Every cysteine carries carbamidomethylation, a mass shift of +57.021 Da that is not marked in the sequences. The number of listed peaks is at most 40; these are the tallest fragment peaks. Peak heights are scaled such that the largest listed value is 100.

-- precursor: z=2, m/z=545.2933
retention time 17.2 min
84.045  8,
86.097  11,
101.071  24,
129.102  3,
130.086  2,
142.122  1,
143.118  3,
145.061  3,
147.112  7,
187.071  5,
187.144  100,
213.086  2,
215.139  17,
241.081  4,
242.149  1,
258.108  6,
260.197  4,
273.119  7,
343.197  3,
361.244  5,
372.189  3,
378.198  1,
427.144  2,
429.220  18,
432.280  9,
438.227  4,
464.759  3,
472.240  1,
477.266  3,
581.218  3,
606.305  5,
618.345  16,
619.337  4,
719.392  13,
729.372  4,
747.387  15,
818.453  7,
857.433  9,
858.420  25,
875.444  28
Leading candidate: TIQEGEATLK, probability 99%
Formula: C46H80N12O18
Error: +0.6 ppm
Explained intensity: 83%
Cleavages seen: 7 of 9
Protein match: Uncharacterized protein (NEZAVI_LOCUS5356, A0A9P0EGU0)
Position in protein: 43-52
Organism: Nezara viridula
Neutral mass: 1088.572 Da
Residues whose order the peaks leave open: T1-I2, G5-E6
Labelled peaks: 84.045: E-H2O immonium | 86.097: L/I immonium | 101.071: Q immonium | 129.102: y1-H2O | 130.086: y1-NH3 | 147.112: y1 | 187.071: internal-EG | 187.144: a2 | 215.139: b2 | 242.149: internal-IQ | 258.108: internal-QE | 260.197: y2 | 343.197: b3 | 361.244: y3 | 429.220: y8-H2O²⁺ | 432.280: y4 | 438.227: y8²⁺ | 472.240: b4 | 618.345: y6 | 729.372: y7-H2O | 747.387: y7 | 857.433: y8-H2O | 858.420: y8-NH3 | 875.444: y8
Likely interfering peptide: SGQVLEVSGSK [z=2] - 145.061: b2 | 273.119: b3 | 372.189: b4 | 378.198: y4 | 477.266: y5 | 606.305: y6 | 719.392: y7

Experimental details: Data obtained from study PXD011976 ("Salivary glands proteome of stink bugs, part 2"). Sample from Nezara viridula. Sample details: material: salivary glands; sex and stage: mature female; extract: soluble protein extract, trypsin digest. Digestion: trypsin. The instrument in this experiment was Q Exactive Plus.